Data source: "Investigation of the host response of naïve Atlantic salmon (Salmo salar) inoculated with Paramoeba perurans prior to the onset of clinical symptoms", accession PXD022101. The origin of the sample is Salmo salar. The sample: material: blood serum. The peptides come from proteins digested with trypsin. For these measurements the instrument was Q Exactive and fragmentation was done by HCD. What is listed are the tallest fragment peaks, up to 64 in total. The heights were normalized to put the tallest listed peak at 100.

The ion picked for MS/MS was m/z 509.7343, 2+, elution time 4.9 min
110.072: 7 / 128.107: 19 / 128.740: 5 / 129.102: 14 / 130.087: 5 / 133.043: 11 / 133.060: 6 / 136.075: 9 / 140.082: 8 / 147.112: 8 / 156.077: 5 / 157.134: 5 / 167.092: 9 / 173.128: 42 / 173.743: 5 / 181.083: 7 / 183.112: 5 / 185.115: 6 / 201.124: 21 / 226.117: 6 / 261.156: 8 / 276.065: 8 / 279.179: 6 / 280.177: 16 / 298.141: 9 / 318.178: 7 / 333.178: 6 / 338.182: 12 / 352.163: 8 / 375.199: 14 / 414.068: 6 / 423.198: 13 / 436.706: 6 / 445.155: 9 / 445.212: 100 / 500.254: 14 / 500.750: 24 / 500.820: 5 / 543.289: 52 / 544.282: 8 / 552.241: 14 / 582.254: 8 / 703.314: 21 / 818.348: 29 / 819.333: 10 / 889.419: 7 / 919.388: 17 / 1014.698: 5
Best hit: VTDC(+57.02)PAGGNK
Certainty: almost certain, 99%
Formula: C40H67N13O16S
Calculated mass: 1017.4549 Da
Precursor error: -0.9 ppm
Share of listed intensity explained: 43%
Observed mass: 1017.454 Da
Annotation:
| m/z | ion |
|---|---|
| 147.112 | y(1) +K |
| 261.156 | y(2) +N |
| 318.178 | y(3) +G |
| 375.199 | y(4) +G |
| 543.289 | y(6) +PA |
| 703.314 | y(7) +C(+57.02) |
| 352.163 | y(7)^2 |
| 818.348 | y(8) +D |
| 919.388 | y(9) +T |
| 201.124 | b(2) +VT |
| 129.102 | y(1)-H2O |
| 130.087 | y(1)-NH3 |
| 183.112 | b(2)-H2O |
| 298.141 | b(3)-H2O |
| 173.128 | a(2) |
| 226.117 | internal PAG |
| 133.043 | Imm-C(cam) |